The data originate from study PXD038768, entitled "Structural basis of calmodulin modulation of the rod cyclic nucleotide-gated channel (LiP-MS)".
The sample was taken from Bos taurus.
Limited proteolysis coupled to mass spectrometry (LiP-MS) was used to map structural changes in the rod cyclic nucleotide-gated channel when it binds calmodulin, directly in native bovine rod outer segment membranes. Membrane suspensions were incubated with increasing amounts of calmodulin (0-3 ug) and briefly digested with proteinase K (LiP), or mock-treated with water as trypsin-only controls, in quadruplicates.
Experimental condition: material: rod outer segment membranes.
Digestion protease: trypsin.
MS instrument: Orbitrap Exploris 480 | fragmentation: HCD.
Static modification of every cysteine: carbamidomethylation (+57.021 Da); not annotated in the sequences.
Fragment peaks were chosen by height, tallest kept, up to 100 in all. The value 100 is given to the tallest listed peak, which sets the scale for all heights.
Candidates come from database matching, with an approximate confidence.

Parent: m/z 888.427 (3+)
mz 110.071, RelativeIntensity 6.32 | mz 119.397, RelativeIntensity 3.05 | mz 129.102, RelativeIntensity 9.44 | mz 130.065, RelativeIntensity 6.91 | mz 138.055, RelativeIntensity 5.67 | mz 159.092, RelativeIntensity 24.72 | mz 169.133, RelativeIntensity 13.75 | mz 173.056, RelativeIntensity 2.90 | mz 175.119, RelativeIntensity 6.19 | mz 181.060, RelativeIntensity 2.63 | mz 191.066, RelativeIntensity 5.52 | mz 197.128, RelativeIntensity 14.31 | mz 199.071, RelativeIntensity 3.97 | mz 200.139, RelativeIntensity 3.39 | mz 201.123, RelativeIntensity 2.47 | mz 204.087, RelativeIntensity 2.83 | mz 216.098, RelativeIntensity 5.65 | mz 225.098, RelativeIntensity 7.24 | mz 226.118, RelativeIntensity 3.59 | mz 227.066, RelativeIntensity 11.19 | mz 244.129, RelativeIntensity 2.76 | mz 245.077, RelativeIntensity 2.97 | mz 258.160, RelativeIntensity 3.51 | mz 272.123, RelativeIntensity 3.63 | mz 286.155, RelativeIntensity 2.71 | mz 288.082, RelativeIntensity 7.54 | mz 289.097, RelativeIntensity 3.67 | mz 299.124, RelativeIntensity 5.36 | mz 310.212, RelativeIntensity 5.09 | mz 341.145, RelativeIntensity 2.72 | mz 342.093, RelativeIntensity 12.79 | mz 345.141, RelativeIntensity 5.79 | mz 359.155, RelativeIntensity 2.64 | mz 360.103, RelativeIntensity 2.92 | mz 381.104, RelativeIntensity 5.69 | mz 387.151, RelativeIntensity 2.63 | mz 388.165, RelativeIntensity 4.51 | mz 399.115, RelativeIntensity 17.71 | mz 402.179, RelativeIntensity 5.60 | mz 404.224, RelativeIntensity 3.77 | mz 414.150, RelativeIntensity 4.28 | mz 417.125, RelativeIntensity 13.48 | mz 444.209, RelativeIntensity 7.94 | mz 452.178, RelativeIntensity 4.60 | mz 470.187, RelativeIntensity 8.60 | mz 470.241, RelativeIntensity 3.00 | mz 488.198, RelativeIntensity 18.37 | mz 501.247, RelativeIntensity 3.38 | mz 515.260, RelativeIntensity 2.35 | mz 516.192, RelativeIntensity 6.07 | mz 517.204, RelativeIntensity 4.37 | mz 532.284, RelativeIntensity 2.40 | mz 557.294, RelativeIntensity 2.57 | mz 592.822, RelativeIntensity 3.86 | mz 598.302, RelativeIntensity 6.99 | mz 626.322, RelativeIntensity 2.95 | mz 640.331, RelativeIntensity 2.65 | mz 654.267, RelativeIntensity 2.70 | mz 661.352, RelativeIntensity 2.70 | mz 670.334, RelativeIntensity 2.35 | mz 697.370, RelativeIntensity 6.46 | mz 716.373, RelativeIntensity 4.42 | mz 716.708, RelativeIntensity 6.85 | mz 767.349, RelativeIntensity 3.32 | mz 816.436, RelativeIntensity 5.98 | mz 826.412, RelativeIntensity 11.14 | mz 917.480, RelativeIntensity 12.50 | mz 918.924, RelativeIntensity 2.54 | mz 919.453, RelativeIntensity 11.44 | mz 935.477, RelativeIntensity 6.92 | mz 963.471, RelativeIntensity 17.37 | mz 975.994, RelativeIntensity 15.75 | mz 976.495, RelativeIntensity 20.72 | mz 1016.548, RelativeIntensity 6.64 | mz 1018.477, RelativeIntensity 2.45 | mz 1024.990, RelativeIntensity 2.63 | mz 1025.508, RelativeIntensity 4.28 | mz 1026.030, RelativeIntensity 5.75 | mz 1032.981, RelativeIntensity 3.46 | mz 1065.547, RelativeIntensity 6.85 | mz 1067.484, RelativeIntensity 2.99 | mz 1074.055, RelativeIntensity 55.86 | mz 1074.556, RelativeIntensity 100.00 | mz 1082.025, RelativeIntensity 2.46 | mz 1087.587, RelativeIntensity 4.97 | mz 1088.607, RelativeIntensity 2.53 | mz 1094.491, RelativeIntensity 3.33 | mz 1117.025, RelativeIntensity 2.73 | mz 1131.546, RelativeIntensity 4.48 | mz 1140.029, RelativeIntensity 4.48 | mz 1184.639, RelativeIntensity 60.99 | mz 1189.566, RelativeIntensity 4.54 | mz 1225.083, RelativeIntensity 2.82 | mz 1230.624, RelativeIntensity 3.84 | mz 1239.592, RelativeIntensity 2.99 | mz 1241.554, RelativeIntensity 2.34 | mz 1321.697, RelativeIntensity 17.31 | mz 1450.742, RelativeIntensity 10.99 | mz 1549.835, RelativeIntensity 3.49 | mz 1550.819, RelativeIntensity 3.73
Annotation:
ion	m/z
y1 +R	175.119
y3 +TQ	404.224
y4 +Q	532.284
y7 +GNL	816.436
y8 +T	917.480
y9 +V	1016.548
y10 +A	1087.587
y11 +P	1184.639
y11²⁺	592.822
y12 +H	1321.697
y12²⁺	661.352
y13 +E	1450.742
y16²⁺ +CQV	919.453
y17²⁺ +I	975.994
y19²⁺ +PV	1074.055
b2 +ED	245.077
b3 +D	360.103
b4 +G	417.125
b5 +V	516.192
y2-NH3	286.155
y4-NH3	515.260
y19-NH3²⁺	1065.547
b2-H2O	227.066
b3-H2O	342.093
b4-H2O	399.115
a5	488.198
DGV internal	272.123
DDG internal	288.082
PVI internal	310.212
DDGV internal	387.151
CQV internal	388.165
ICQ internal	402.179
PVIC internal	470.241
VICQ internal	501.247
CQVE internal	517.204
PVICQ internal	598.302
PVICQV internal	697.370
immonium H	110.071
y17²⁺ 13C	976.495
y19²⁺ 13C	1074.556
Peptide: EDDGVPVICQVEHPAVTGNLQTQR selected as M+1 (about even); alternatively EDDGVPVICQ[Deamidated]VEHPAVTGNLQTQR (less likely)
Deamidation and a 13C precursor both add about 1 Da.